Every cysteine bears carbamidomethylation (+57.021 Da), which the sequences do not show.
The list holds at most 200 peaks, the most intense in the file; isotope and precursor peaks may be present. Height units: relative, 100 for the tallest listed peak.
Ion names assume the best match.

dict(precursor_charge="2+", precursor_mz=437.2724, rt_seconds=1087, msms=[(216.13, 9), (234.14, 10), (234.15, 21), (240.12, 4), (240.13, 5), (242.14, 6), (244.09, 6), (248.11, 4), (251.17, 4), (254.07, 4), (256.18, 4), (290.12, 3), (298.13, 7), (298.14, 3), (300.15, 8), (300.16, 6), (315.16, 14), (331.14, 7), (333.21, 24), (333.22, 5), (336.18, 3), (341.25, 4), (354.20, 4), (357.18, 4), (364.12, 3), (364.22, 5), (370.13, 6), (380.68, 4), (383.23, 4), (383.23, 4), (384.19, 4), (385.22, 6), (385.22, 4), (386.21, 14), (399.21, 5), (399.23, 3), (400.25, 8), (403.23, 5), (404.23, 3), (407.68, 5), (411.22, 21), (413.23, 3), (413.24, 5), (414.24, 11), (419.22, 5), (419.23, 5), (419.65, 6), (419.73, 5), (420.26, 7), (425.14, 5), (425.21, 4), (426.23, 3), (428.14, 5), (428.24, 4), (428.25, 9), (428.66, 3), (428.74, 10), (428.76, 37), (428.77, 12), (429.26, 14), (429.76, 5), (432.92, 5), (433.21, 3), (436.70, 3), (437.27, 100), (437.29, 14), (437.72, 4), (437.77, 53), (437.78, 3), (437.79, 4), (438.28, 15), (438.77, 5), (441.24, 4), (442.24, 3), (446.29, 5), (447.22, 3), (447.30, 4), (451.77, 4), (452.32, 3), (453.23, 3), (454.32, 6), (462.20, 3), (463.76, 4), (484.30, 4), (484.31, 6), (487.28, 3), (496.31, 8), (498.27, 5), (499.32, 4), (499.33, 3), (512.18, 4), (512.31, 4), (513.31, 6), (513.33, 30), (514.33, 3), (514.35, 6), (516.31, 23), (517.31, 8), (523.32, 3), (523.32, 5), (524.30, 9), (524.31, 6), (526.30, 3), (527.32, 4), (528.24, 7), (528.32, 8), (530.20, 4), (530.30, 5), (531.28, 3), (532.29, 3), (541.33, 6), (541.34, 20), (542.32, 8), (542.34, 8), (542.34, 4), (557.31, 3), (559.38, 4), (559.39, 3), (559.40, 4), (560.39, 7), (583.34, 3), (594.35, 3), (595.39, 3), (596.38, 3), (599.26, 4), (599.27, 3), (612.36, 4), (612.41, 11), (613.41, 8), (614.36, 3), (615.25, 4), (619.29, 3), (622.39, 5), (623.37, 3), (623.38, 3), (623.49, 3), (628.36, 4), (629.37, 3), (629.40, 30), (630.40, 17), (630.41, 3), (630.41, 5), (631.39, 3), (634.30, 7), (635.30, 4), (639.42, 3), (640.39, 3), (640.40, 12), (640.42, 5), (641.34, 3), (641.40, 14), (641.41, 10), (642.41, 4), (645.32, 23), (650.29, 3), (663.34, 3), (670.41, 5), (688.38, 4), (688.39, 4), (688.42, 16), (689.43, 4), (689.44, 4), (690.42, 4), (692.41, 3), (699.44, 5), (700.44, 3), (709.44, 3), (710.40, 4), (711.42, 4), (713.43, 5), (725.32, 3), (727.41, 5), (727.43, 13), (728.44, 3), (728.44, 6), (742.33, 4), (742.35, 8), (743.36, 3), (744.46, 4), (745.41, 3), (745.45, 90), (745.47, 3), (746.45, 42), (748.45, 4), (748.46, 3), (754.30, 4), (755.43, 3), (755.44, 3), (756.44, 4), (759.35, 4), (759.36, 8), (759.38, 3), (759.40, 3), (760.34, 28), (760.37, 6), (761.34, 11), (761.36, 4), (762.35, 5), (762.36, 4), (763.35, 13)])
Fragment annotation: 437.27 [p 2+], 745.45 [y7], 437.77 [p 2+ isotope], 746.45 [y7 isotope], 428.76 [p-NH3 2+], 333.21 [y3], 234.15 [y2], 411.22 [b4-NH3], 541.34 [b5], 688.42 [y6], 429.26 [p-NH3 2+ isotope], 315.16 [b3], 727.43 [b7], 640.40 [b6], 612.41 [a6], 216.13 [y2-H2O], 428.25 [b4], 524.30 [b5-NH3], 613.41 [a6 isotope], 300.16 [int GEI], 446.29 [y4], 429.76 [p-NH3 2+ 2nd isotope], 670.41 [y6-H2O], 523.32 [b5-H2O], 699.44 [a7], 364.22 [b7 2+], 622.39 [b6-H2O], 542.34 [b5 isotope], 710.40 [b7-NH3], 559.38 [y5], 689.43 [y6 isotope], 623.37 [b6-NH3], 298.14 [b3-NH3], 700.44 [a7 isotope], 728.44 [b7 isotope]
Proposed peptide: KGEIIVSK, probability 99%
Modifications: none
Formula: C39H72N10O12
Monoisotopic mass: 872.5331 Da
Explained intensity: 39%
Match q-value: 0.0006
Protein: 3-ketoacyl-CoA thiolase (NEF87_001581, A0ABY6HP46)
Residues whose order the peaks leave open: none

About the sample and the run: Source organism: Candidatus Lokiarchaeum ossiferum. Recorded for this sample: material: formaldehyde-crosslinked cell lysate; treatment: anti-Lokiactin antibody pull-down; extract: immunoprecipitation, on-bead digest. The enzyme used for digestion was trypsin. Instrument | timsTOF HT.